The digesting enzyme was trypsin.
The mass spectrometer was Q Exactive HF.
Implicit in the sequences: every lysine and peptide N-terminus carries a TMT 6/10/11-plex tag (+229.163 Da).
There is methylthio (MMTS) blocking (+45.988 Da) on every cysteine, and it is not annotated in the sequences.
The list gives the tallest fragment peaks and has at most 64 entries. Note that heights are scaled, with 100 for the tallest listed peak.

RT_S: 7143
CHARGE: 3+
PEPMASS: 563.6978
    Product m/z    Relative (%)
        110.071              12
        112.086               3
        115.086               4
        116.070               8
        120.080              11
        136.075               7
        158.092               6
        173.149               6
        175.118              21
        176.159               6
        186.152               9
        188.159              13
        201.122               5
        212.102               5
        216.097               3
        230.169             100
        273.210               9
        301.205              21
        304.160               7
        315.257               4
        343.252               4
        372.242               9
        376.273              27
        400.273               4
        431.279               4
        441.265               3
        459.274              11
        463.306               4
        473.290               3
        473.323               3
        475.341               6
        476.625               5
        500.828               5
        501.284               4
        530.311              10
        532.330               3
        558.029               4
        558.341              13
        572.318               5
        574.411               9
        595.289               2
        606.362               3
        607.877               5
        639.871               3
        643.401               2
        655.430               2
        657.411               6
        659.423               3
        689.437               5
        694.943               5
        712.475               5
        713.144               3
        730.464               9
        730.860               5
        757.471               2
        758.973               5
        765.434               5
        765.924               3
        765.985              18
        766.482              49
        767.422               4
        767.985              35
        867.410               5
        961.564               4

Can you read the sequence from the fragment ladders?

Precursor m/z 563.6978 at 3+ works out to 1688.072 Da neutral mass.

Starting from water plus a proton (19.018), the y series reads from the C-terminus:
y1 376.273: +357.255 = K(+229.16)
y2 475.341: +99.068 = V
y3 574.411: +99.070 = V
y4 689.437: +115.026 = D
Subtracting the last y ion from MH+: 999.64 = unidentified residues

b series (read from the N-terminus; start 1.007, a proton):
b1 301.205: +300.198 = A with the terminal +229.16
b2 372.242: +71.037 = A
b3 459.274: +87.032 = S
b4 530.311: +71.037 = A
b5 643.401: +113.090 = L/I

b 643.401 plus y 689.437 differs from the neutral mass plus two protons by 357.25 = K(+229.16)

The peptide assignment is AASALKDVVK, for which the calculated mass is 1688.080 Da. Note that the steps do not separate L from I.

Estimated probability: 0.99
Fragment annotation: 230.169 -> intact tag, 273.210 -> a1, 301.205 -> b1, 372.242 -> b2, 376.273 -> y1, 431.279 -> a3, 441.265 -> b3-H2O, 459.274 -> b3, 475.341 -> y2, 500.828 -> b6++, 530.311 -> b4, 558.341 -> b7++, 574.411 -> y3, 607.877 -> b8++, 643.401 -> b5, 657.411 -> b9++, 659.423 -> y8++, 689.437 -> y4, 694.943 -> y9++